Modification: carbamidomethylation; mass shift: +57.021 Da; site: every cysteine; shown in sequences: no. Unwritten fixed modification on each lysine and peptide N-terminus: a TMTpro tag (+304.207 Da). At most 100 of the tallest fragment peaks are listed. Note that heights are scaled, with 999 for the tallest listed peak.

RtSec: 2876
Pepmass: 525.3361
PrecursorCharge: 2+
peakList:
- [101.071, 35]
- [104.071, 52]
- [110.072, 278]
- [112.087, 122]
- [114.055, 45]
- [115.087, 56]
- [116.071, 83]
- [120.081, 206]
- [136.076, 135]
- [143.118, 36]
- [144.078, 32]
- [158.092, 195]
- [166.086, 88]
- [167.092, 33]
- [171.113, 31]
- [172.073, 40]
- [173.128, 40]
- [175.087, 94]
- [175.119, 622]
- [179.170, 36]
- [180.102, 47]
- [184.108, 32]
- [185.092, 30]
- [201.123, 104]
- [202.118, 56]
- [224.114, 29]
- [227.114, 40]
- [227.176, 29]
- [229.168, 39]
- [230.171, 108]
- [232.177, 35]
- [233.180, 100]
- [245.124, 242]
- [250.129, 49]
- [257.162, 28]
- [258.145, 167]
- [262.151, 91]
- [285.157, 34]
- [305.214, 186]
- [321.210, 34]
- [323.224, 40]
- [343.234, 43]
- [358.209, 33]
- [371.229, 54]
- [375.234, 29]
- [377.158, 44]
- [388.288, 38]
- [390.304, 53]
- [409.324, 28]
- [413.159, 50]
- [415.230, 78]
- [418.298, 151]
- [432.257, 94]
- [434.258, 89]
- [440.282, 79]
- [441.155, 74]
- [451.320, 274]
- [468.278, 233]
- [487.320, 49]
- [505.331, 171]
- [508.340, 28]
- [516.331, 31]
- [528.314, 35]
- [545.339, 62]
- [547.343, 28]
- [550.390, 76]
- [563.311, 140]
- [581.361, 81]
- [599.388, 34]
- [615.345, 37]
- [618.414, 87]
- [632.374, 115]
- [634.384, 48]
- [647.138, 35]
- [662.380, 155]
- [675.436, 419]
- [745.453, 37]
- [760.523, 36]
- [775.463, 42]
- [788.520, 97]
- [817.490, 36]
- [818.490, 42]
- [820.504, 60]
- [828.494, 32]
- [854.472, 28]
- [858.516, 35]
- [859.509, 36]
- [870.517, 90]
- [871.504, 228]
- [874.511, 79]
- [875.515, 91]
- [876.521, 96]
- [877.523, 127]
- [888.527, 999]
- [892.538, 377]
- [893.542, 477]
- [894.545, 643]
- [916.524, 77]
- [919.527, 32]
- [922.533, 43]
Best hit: LSLGLSR
Probability correct: 0.50
Next best: ISLGISR (0.50)
I/L variants: identical fragment masses.
Precursor neutral mass: 1048.658 Da
Ions assigned (best match): 175.119 [y1 +R] | 262.151 [y2 +S] | 375.234 [y3 +L] | 432.257 [y4 +G] | 545.339 [y5 +L] | 632.374 [y6 +S] | 418.298 [b1 +L] | 505.331 [b2 +S] | 618.414 [b3 +L] | 675.436 [b4 +G] | 788.520 [b5 +L] | 158.092 [y1-NH3] | 245.124 [y2-NH3] | 358.209 [y3-NH3] | 415.230 [y4-NH3] | 528.314 [y5-NH3] | 615.345 [y6-NH3] | 487.320 [b2-H2O] | 390.304 [a1] | 760.523 [a5] | 516.331 [precursor-H2O++] | 258.145 [SLG internal] | 371.229 [SLGL internal] | 112.087 [immonium R-NH3] | 305.214 [tag ion]

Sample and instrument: The sample is from Homo sapiens. Time-resolved IMPRINTS-CETSA (thermal shift proteomics) study of PC3 prostate cancer cells treated with 1 mM gemfibrozil, to find proteins whose thermal stability changes over time after treatment. DMSO control and four treatment times (30 min, 2 h, 6 h, 12 h) in three biological replicates were TMT16-multiplexed per heating temperature and fractionated before LC-MS. Sample details: strain: PC3; fraction: 17. Protein digestion was performed with trypsin. Tandem mass spectra were obtained on Q Exactive by means of HCD fragmentation.